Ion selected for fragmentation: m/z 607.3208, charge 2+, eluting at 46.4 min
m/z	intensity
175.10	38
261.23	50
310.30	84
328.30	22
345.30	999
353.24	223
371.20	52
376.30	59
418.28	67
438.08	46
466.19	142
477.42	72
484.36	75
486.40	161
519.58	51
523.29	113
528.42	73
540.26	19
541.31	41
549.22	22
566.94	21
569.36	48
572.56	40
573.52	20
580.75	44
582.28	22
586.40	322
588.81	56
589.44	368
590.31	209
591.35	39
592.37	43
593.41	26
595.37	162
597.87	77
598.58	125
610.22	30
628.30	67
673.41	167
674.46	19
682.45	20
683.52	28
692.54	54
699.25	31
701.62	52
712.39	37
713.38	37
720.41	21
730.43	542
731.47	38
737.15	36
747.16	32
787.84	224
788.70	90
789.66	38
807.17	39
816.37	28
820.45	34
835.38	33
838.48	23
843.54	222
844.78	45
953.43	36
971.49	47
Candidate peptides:
#1 EIQLGSPLDNK [90%]
PTMs: none; Theoretical neutral mass: 1212.6350 Da; Error: -6.6 ppm; Order taken from the database: E1-I2, P7-L8, N10-K11
Explained peaks: 261.23 = y2; 353.24 = b3-H2O; 371.20 = b3; 376.30 = y3; 466.19 = b4-H2O; 484.36 = b4; 486.40 = y9^2; 523.29 = b5-H2O; 541.31 = b5; 569.36 = y5-NH3; 586.40 = y5; 598.58 = parent-H2O^2; 673.41 = y6; 674.46 = y6 iso1; 712.39 = y7-H2O; 713.38 = y7-NH3; 730.43 = y7; 731.47 = y7 iso1; 820.45 = b8-H2O; 838.48 = b8; 843.54 = y8; 971.49 = y9

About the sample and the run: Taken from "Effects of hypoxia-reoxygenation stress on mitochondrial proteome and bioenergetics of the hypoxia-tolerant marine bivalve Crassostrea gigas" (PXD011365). The sample originates from Magallana gigas. Sample conditions: material: gill mitochondria. Proteins were proteolysed with trypsin. Precursor fragmentation: CID. Low-resolution MS/MS; allow 0.5 m/z on fragment masses.